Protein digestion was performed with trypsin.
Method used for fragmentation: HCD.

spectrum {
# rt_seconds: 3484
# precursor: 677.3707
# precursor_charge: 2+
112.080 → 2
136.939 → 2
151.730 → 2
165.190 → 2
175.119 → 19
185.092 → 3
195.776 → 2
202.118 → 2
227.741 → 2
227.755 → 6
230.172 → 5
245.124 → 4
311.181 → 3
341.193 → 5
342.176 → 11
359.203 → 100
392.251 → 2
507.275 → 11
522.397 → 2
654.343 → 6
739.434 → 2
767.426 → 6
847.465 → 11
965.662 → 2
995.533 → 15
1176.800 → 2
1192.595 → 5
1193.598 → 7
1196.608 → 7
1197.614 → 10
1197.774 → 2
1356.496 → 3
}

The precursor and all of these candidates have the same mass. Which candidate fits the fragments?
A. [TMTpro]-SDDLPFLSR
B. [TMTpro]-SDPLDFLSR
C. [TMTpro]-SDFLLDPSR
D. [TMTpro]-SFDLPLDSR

Best fit: C
Matches (b and y ions) = 4 for A, 4 for B, 8 for C and 4 for D.

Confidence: high
Assigned peaks:
- y1, 175.119
- PS internal, 185.092
- y2-NH3, 245.124
- y3-H2O, 341.193
- y3-NH3, 342.176
- y3, 359.203
- b1, 392.251
- b2, 507.275
- b3, 654.343
- a4, 739.434
- b4, 767.426
- y7, 847.465
- b6, 995.533